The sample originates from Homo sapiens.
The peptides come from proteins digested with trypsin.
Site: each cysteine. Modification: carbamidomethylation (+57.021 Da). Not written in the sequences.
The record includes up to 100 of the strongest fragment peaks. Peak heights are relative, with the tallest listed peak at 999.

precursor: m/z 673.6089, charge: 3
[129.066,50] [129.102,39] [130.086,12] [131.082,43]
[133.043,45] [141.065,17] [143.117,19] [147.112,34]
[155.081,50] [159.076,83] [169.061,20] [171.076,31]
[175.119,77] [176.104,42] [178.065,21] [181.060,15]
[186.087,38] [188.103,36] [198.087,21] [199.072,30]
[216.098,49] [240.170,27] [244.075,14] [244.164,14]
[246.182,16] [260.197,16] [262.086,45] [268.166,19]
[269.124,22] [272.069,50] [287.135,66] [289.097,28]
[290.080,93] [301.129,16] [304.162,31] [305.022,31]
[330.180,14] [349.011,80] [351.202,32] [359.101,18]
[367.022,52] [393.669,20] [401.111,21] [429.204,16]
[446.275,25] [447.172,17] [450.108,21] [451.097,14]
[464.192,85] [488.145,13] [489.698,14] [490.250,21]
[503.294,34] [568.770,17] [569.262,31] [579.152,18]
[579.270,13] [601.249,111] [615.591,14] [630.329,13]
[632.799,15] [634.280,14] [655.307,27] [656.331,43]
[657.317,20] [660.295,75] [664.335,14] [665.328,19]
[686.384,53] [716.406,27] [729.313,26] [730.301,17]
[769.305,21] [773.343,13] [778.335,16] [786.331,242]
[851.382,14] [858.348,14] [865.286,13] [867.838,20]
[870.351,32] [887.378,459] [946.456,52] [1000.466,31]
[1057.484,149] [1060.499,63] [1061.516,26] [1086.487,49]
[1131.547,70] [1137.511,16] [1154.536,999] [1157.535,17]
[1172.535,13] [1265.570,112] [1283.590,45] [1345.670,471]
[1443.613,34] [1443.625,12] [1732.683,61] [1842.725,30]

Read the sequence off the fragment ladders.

In neutral form, the 3+ precursor at m/z 673.6089 has a mass of 2017.805 Da.

With water plus a proton (19.018) as the starting point, the y ladder from the C-terminus reads:
y1 175.119: +156.101 = R
y2 304.162: +129.043 = E
y3 464.192: +160.030 = C(+57.02)
y4 601.249: +137.057 = H
y5 729.313: +128.064 = Q
y6 786.331: +57.018 = G
y7 887.378: +101.047 = T
y8 1000.466: +113.088 = L/I
y9 1057.484: +57.018 = G
y10 1154.536: +97.052 = P
y11 1283.590: +129.054 = a gap consistent with E
y12 1443.613: +160.023 = C(+57.02)
y14 1732.683: +289.070 = a gap (could be C(+57.02) + E, in either order)
From the final y ion to the full peptide (MH+): 286.13 = a gap that this step does not resolve

b ladder as read from the N-terminus, with a proton (1.007) as the base:
b2 159.076: +158.069 = a gap (could be A + S, or G + T, in either order)
b3 287.135: +128.059 = Q
b4 447.172: +160.037 = C(+57.02)
b ion 865.286: +418.114 = a gap that this step does not resolve

Across the two ladders, b 447.172 to the complement of y 1443.613: 129.03 = E

Partial sequence: [158.069 Da]QCEC[129.054 Da]PGLTGQHCER. Any L could be I.

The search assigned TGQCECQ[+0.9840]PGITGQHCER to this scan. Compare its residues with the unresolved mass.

158.069 = TG (calculated 158.069)
129.054 = Q[+0.9840] (calculated 129.043)
The peptide's calculated mass is 2017.804 Da.

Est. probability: 0.99
Interpreted peaks: 131.082 -> a2, 133.043 -> C(cam) immonium, 141.065 -> b2-H2O, 155.081 -> PG internal, 159.076 -> b2, 175.119 -> y1, 186.087 -> GQ internal, 262.086 -> CE-CO internal, 268.166 -> PGI internal, 269.124 -> b3-H2O, 272.069 -> CE-H2O internal, 287.135 -> b3, 289.097 -> QC internal, 290.080 -> CE internal, 301.129 -> y4 2+, 304.162 -> y2, 393.669 -> y6 2+, 447.172 -> b4, 450.108 -> CEC internal, 464.192 -> y3, 568.770 -> y10-H2O 2+, 569.262 -> y10-NH3 2+, 579.152 -> CECQ[+0.9840] internal, 601.249 -> y4, 729.313 -> y5, 769.305 -> y6-NH3, 786.331 -> y6, 865.286 -> b7, 870.351 -> y7-NH3, 887.378 -> y7, 1000.466 -> y8, 1057.484 -> y9, 1137.511 -> y10-NH3, 1154.536 -> y10, 1265.570 -> y11-H2O, 1283.590 -> y11, 1443.613 -> y12, 1732.683 -> y14, 1842.725 -> y15-H2O